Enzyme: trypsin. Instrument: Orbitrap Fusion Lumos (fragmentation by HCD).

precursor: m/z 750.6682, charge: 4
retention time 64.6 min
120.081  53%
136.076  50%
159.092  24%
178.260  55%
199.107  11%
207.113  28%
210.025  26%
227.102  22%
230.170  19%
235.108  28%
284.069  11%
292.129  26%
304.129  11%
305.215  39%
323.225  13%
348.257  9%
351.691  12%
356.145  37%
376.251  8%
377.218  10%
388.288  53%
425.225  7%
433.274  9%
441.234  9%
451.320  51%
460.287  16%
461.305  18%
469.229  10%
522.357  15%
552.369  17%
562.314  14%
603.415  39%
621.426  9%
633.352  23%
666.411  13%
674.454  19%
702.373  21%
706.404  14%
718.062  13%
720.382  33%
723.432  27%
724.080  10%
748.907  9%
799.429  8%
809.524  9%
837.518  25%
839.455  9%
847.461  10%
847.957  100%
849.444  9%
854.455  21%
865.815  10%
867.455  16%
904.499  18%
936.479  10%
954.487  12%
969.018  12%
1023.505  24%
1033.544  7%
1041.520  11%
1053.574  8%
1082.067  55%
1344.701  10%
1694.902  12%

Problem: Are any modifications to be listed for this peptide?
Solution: Yes, the peptide bears a TMTpro tag on K5, carbamidomethylation on C12 and a TMTpro tag on K16.

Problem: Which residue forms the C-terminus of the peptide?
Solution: The residue is arginine (R).

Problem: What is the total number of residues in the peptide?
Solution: 21 residues long.

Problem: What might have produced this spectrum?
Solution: YAGLK(+304.21)PEELPTC(+57.02)ESLK(+304.21)DTIAR
Estimated confidence: 99%

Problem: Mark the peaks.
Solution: 460.287 -> y4 | 748.907 -> y10^2+ | 799.429 -> y11^2+ | 1694.902 -> y12 | 847.957 -> y12^2+ | 904.499 -> y13^2+ | 969.018 -> y14^2+ | 1033.544 -> y15^2+ | 1082.067 -> y16^2+ | 865.815 -> y17^3+ | 235.108 -> b2 | 292.129 -> b3 | 837.518 -> b5 | 847.461 -> b17^3+ | 207.113 -> a2 | 809.524 -> a5 | 356.145 -> internal PEE | 441.234 -> internal ELPT | 469.229 -> internal PEEL | 603.415 -> internal GLK(+304.21) | 674.454 -> internal AGLK(+304.21) | 136.076 -> imm Y | 305.215 -> intact tag

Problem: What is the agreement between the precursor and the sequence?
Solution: Taking 750.6646 as the calculated m/z, the error equals +4.7 ppm.

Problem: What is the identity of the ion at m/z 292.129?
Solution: What appears at m/z 292.129 is b3, namely the first 3 residues (YAG), charge 1+.

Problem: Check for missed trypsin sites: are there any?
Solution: No cut occurred after K16, so the count is 1.

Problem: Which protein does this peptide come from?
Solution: Phosphoglycerate mutase 2 (Pgam2, O70250), residues 142 to 162.